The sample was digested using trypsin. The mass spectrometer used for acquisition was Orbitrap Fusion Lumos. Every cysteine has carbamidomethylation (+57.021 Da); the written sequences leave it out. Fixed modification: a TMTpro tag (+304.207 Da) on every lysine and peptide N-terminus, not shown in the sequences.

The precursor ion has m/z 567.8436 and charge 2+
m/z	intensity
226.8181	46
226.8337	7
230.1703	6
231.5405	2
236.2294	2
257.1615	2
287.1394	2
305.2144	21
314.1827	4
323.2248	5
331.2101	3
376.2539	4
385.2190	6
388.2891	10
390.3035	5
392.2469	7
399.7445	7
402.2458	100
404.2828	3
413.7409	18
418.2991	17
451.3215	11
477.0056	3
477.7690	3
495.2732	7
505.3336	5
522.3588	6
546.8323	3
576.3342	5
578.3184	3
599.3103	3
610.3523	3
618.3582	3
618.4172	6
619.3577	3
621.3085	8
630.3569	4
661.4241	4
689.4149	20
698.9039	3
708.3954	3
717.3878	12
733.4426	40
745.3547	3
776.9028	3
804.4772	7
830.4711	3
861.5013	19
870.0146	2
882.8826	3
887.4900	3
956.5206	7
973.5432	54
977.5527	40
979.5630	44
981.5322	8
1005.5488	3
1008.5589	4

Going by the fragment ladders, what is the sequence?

The precursor at m/z 567.8436 with charge 2+ has a neutral mass of 1133.673 Da.

The y-ion series, read from the C-terminus, with a start of 19.018 (water plus a proton):
y(n) 331.2101: +312.1923 = maybe R + R
y(n) 402.2458: +71.0357 = A
y(n) 630.3569: +228.1111 = perhaps D + L/I, or E + V, or M + P (order unknown)
y(n) 717.3878: +87.0309 = S
From: last y ion; to: whole peptide (MH+); difference: 417.29 = L/I with the terminal +304.21

b fragments, read from the N-terminus, starting with one proton (1.007):
b1 418.2991: +417.2918 = L/I with the terminal +304.21
b2 505.3336: +87.0345 = S
b3 618.4172: +113.0836 = L/I
b4 733.4426: +115.0254 = D
b5 804.4772: +71.0346 = A
b6 861.5013: +57.0241 = G
End of the b ladder to MH+ - H2O: 255.17 = perhaps R + V (order unknown)

So far the sequence reads LSLDAG(255.17 Da), with masses in place of the unread parts. Any L could be I.

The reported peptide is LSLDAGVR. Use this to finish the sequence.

VR accounts for the 255.17 gap (calc. 255.170).
Calculated mass 1133.673 Da; observed 1133.673 Da.

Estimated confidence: almost certain, 99%
Fragment ions:
- 402.2458: y4
- 733.4426: b4
- 305.2144: tag ion
- 861.5013: b6
- 418.2991: b1
- 717.3878: y7
- 804.4772: b5
- 385.2190: y4-NH3
- 618.4172: b3
- 505.3336: b2
- 390.3035: a1
- 314.1827: y3-NH3
- 630.3569: y6
- 331.2101: y3
- 257.1615: y2-NH3